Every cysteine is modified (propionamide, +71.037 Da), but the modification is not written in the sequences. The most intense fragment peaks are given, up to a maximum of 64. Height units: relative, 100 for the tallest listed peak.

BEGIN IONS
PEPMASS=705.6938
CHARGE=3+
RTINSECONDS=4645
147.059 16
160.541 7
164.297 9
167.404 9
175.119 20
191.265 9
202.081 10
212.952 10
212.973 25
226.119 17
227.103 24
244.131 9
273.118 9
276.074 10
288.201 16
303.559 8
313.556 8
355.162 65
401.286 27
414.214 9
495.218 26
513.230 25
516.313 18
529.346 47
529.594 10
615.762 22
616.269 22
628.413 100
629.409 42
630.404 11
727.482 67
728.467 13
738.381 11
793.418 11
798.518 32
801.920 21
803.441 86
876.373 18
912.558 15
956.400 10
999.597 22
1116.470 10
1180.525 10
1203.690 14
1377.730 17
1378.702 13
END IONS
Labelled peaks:
175.119: y1 +R
288.201: y2 +L
401.286: y3 +I
529.346: y4 +Q
628.413: y5 +V
727.482: y6 +V
798.518: y7 +A
912.558: y8 +N
999.597: y9 +S
1203.690: y11 +GF
1377.730: y12 +C
801.920: y14++ +PQ
513.230: b5
1116.470: b10
793.418: y14-NH3++
495.218: b5-H2O
202.081: int SN
226.119: int QP
227.103: int PE
273.118: int SNA
355.162: int PEQ
Top candidate: GTPEQPQCGFSNAVVQILR, near certain
PTMs: only the fixed ones
Formula: C91H147N27O29S
Backbone bonds with an ion: 12 of 18
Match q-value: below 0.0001
From protein: Glutaredoxin-related protein 5, mitochondrial (GLRX5, A6QLZ6)
Residues: 61-79
Organism: Bos taurus
Observed mass: 2114.060 Da
Order not fixed by the main ion series: G1-Q5, P6-Q7, G9-F10

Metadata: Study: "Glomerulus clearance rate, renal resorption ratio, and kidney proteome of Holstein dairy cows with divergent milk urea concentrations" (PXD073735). Material from Bos taurus was analysed. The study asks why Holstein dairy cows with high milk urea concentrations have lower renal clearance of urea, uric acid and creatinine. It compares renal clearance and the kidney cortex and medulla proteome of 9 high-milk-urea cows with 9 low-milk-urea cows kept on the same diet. Conditions of this sample: strain: German Holstein; material: kidney cortex and medulla; medium: total mixed ration, 15% crude protein. enzyme=trypsin. Data were collected on Q Exactive HF.